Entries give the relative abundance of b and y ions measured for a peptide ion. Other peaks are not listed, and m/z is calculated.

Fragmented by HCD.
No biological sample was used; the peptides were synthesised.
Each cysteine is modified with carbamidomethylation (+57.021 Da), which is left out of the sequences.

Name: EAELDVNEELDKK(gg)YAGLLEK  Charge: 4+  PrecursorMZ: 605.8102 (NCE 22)
147.1128:1 "y1";
201.0870:4 "b2";
330.1296:2 "b3";
389.2395:1 "y3";
518.2953:1 "y8++";
550.6297:2 "y13+++";
558.2406:4 "b5";
559.3450:8 "y5";
582.3428:3 "y9++";
588.6440:27 "y14+++";
621.6668:35 "y15+++";
630.3821:8 "y6";
639.8563:8 "y10++";
657.3090:3 "b6";
660.0091:100 "y16+++";
696.3983:15 "y11++";
697.7038:58 "y17+++";
740.7180:14 "y18+++";
760.9196:15 "y12++";
764.3970:2 "y19+++";
771.3519:2 "b7";
793.4454:4 "y7";
825.4409:13 "y13++";
882.4623:15 "y14++";
931.9965:2 "y15++";
989.5100:3 "y16++"

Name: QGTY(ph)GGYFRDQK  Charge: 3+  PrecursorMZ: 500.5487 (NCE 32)
147.1128:30 "y1";
186.0873:5 "b2";
275.1714:52 "y2";
347.1876:8 "y5++";
390.1983:6 "y3";
428.7192:8 "y6++";
457.2299:21 "y7++";
485.7407:100 "y8++";
546.2994:11 "y4";
607.2555:63 "y9++";
613.2373:5 "b10++";
657.7794:15 "y10++";
677.2666:13 "b11++";
686.2901:12 "y11++";
693.3679:29 "y5";
856.4312:7 "y6";
913.4526:3 "y7";
970.4741:13 "y8"

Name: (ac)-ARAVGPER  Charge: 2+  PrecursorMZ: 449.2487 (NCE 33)
175.1190:100 "y1";
249.1452:2 "b5++";
270.1561:25 "b2";
297.6715:2 "b6++";
304.1616:2 "y2";
341.1932:10 "b3";
392.7249:4 "y7++";
401.2143:13 "y3";
458.2358:73 "y4";
497.2831:76 "b5";
557.3042:38 "y5";
594.3358:4 "b6";
628.3413:56 "y6";
723.3784:51 "b7"

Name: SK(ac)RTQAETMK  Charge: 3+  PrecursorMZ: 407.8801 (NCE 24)
147.1128:31 "y1";
207.6266:11 "b3++";
258.1448:15 "b2";
278.1533:11 "y2";
290.1440:2 "y5++";
322.1797:29 "b5++";
357.6983:9 "b6++";
379.2010:30 "y3";
404.6971:4 "y7++";
414.2459:10 "b3";
422.2196:9 "b7++";
472.7434:12 "b8++";
482.7477:100 "y8++";
508.2436:31 "y4";
515.2936:9 "b4";
567.8004:64 "y9++";
579.2807:71 "y5";
643.3522:13 "b5";
707.3392:7 "y6";
714.3893:7 "b6";
808.3869:4 "y7";
843.4319:6 "b7";
944.4796:11 "b8"

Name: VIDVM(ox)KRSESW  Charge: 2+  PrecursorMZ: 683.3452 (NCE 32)
205.0972:39 "y1";
213.1598:48 "b2";
292.1292:29 "y2";
328.1867:68 "b3";
519.7555:43 "y8++";
577.2690:57 "y9++";
581.3002:17 "b10++";
633.8110:39 "y10++";
664.3049:33 "y5";
792.3999:32 "y6";
939.4353:33 "y7";
1038.5037:25 "y8";
1153.5306:100 "y9"

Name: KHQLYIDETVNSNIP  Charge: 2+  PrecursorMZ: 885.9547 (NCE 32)
116.0706:59 "y1";
229.1547:24 "y2";
266.1612:37 "b2";
394.2197:31 "b3";
507.3038:44 "b4";
514.2640:28 "b8++";
564.7878:73 "b9++";
614.3220:58 "b10++";
670.3671:73 "b5";
671.3435:78 "b11++";
714.8595:76 "b12++";
771.8810:89 "b13++";
783.4512:80 "b6";
828.4230:45 "b14++";
898.4781:57 "b7";
1027.5208:87 "b8";
1128.5684:75 "b9";
1227.6368:100 "b10";
1341.6797:53 "b11";
1542.7546:48 "b13"

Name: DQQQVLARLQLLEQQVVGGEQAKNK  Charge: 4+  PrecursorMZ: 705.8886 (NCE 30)
147.1128:7 "y1";
244.0928:100 "b2";
261.1557:20 "y2";
372.1514:36 "b3";
387.7089:4 "y7++";
389.2507:9 "y3";
416.2196:20 "y8++";
460.2878:10 "y4";
465.7538:32 "y9++";
470.2540:3 "b8++";
500.2100:23 "b4";
515.2880:9 "y10++";
526.7960:4 "b9++";
579.3173:9 "y11++";
588.3464:8 "y5";
590.8253:7 "b10++";
599.2784:19 "b5";
643.3466:12 "y12++";
680.0516:4 "y18+++";
703.7307:14 "y19+++";
703.9094:7 "b12++";
707.8679:12 "y13++";
717.3890:3 "y6";
741.4254:24 "y20+++";
764.4099:14 "y14++";
768.4307:4 "b13++";
817.1343:19 "y22+++";
820.9520:12 "y15++";
831.4319:98 "y8";
859.8206:9 "y23+++";
930.5003:92 "y9";
941.5233:4 "y17++";
1029.5687:23 "y10";
1111.6344:3 "y20++";
1157.6273:5 "y11";
1180.6433:3 "b10";
1414.7285:3 "y13"

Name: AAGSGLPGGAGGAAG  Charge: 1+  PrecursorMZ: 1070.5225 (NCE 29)
344.1565:2 "b5";
457.2405:5 "b6";
460.2150:2 "y7";
554.2933:1 "b7";
611.3148:1 "b8";
614.2892:100 "y9";
668.3362:2 "b9";
727.3734:3 "y10";
739.3734:4 "b10";
784.3948:1 "y11";
796.3948:2 "b11";
853.4163:2 "b12";
924.4534:4 "b13";
928.4483:2 "y13";
995.4905:3 "b14"

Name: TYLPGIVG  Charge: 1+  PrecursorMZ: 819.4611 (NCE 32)
175.1077:7 "y2";
265.1183:48 "b2";
288.1918:5 "y3";
345.2133:2 "y4";
378.2024:10 "b3";
442.2660:100 "y5";
532.2766:13 "b5";
555.3501:10 "y6";
645.3607:8 "b6"